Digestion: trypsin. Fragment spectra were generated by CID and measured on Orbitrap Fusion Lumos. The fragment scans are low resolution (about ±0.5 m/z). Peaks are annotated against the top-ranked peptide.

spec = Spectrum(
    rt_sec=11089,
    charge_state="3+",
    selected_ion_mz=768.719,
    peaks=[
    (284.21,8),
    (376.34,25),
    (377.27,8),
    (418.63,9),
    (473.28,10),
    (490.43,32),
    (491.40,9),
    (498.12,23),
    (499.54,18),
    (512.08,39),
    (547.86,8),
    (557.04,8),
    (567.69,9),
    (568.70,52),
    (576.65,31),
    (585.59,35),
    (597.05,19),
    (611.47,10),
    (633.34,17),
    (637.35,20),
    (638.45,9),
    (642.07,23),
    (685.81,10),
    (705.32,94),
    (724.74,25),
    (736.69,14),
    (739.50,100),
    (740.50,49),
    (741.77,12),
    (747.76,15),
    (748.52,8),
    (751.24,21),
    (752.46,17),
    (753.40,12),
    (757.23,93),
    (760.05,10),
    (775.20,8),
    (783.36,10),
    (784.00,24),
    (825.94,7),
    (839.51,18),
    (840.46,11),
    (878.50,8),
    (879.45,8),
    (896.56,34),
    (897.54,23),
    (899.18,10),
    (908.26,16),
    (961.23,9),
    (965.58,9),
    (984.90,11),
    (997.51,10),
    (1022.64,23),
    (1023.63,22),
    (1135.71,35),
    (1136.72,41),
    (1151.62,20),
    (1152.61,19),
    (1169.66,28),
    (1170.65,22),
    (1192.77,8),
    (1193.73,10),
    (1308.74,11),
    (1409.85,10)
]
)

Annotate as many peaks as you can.
y1+: 376.34
y2+: 490.43
y3+: 637.35
y4+: 752.46
y5+: 839.51
y6+: 896.56
y7+: 997.51
y7++: 499.54
y8++: 557.04
y9+: 1169.66
y9++: 585.59
y10++: 642.07
y12++: 783.36
b3+: 611.47
b4+: 739.50
b6+: 1022.64
b6++: 512.08
b7+: 1135.71
b8+: 1192.77
b8++: 597.05
b10++: 705.32
b14++: 908.26
y6-H2O+: 878.50
y6-NH3+: 879.45
y8-H2O++: 547.86
y9-H2O+: 1151.62
y12-NH3++: 775.20
b14-H2O++: 899.18
y1+ isotope: 377.27
y2+ isotope: 491.40
y3+ isotope: 638.45
b4+ isotope: 740.50
y5+ isotope: 840.46
y6+ isotope: 897.54
y9+ isotope: 1170.65

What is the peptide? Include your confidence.
(+229.16)-SFFQPWLGDTGSDM(+15.99)NK(+229.16) (confident)

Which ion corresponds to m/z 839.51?
Ion: y5+. m/z: 839.51. Corresponds to the last 5 residues (SDMNK), charge 1+.